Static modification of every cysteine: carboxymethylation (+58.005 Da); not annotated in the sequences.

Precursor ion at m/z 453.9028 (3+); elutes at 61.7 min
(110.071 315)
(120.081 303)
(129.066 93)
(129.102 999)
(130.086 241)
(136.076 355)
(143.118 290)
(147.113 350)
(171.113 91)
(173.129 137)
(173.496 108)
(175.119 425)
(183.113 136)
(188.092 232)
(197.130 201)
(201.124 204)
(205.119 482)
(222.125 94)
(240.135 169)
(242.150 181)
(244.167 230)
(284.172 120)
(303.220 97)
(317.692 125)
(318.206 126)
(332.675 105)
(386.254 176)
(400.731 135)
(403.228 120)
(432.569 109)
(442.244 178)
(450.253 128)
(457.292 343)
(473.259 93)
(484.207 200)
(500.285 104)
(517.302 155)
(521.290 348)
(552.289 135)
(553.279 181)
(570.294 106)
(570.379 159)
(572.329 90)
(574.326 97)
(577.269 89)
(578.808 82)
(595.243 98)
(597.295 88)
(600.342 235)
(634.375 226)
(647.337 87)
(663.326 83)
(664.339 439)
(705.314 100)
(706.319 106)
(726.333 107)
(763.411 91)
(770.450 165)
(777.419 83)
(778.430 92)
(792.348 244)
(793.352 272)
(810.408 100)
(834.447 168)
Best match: [Gln->pyro-Glu]-QKEDLELAM[Oxidation]KR
Estimated confidence: 99%
Alternatives: nothing close
Modifications: cyclisation to pyroglutamate on the N-terminus and oxidation on M9
Molecular formula: C57H98N16O20S
Theoretical neutral mass: 1358.6864 Da
Intensity explained: 23%
Bond coverage: 8 of 10
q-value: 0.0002
Protein: Serine/threonine-protein kinase 10 (STK10, O94804)
Residues the ladder does not order: Q1-K2, E3-D4
Marked peaks: 175.119 = y1 | 222.125 = b2-H2O | 240.135 = b2 | 303.220 = y2 | 317.692 = y5++ | 386.254 = y3-CH4SO | 450.253 = y3 | 457.292 = y4-CH4SO | 484.207 = b4 | 521.290 = y4 | 570.379 = y5-CH4SO | 597.295 = b5 | 634.375 = y5 | 726.333 = b6 | 763.411 = y6

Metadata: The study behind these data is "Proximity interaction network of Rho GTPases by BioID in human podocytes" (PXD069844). This sample is of Homo sapiens origin. Sample details: material: immortalized podocytes, streptavidin pulldown; treatment: BioID bait Rac1; genotype: wild type. Digestion of the proteins employed trypsin. MS used: Orbitrap Fusion.